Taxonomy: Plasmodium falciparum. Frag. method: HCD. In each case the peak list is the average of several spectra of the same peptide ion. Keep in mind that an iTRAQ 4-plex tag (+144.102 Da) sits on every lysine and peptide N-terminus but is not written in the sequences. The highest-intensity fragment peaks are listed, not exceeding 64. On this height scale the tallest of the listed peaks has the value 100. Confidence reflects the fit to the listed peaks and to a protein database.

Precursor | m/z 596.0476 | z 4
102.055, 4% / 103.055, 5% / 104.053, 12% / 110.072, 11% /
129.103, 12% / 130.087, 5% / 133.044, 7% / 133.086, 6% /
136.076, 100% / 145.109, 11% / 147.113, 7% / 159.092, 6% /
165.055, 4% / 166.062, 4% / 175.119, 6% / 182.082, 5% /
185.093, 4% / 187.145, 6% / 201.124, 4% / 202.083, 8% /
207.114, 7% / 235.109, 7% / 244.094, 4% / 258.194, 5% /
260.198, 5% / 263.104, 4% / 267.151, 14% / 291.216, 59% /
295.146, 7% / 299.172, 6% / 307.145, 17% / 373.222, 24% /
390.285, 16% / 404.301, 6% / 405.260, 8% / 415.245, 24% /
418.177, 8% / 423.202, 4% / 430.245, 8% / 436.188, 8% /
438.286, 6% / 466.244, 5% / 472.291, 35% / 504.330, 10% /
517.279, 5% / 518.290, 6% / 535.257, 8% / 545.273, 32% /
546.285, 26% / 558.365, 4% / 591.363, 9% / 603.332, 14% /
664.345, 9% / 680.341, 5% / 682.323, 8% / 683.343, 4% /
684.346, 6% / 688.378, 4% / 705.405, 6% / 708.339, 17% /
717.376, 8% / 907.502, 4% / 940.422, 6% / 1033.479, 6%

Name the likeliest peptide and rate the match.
{"IDVMNSNDFFFTTNSNVK": "99%"}

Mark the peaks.
291.216,y1
390.285,y2
504.330,y3
591.363,y4
705.405,y5
907.502,y7
258.194,b1
373.222,b2
472.291,b3
603.332,b4
717.376,b5
1033.479,b8
688.378,y5-NH3
104.053,imm(M)
145.109,cleaved tag

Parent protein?
Cytoadherence-linked asexual protein 3.1 (CLAG3.1, O77310), residues 243 to 260.

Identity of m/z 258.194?
Peak at m/z 258.194, assigned b1: the first residue (I), charge 1+.